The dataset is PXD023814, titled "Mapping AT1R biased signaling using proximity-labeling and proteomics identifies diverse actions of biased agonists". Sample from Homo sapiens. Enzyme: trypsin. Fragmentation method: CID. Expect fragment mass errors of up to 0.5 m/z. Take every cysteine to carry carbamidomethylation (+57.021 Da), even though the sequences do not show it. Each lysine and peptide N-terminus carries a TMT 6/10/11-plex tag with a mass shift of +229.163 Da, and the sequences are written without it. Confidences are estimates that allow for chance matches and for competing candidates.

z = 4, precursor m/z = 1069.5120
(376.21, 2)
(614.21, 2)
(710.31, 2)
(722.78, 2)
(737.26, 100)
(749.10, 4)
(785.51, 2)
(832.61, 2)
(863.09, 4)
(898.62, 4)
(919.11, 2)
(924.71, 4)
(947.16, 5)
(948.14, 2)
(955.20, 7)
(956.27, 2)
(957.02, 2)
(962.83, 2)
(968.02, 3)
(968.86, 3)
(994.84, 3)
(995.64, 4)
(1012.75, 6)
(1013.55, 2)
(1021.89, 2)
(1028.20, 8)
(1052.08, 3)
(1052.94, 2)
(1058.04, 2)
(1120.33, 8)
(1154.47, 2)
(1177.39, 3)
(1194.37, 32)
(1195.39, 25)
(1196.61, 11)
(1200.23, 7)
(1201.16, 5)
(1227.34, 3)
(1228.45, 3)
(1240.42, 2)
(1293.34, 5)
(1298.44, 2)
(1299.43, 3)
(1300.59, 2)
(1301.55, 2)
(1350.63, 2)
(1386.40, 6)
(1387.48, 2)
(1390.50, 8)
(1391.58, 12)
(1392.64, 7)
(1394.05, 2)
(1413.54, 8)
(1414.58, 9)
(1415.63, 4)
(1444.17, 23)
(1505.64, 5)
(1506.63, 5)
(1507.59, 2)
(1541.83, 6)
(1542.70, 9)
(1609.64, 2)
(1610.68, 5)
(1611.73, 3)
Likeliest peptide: APPPVFYNKPPEIDITCWDADPVPEEEEGFEGGD
P(correct): 90%
Formula: C188[13C]8H282N40[15N]2O63S
Calculated mass: 4274.0084 Da
Precursor mass error: +2.5 ppm
Bonds covered: 8 of 33
Protein: Drebrin (DBN1, Q16643)
Position in protein: 616-649
Organism: Homo sapiens
Measured neutral mass: 4274.019 Da
Order taken from the database: A1-K9, P10-E12, I15-A20, P22-V23, P24-E27, E28-D34
Ion assignments: y7 = 710.31, b9(2+) = 737.26, b12(2+) = 898.62, b13(2+) = 955.20, b14(2+) = 1012.75, y11 = 1194.37, y11 iso1 = 1195.39, y13 = 1390.50, y14 = 1505.64, y14 iso1 = 1506.63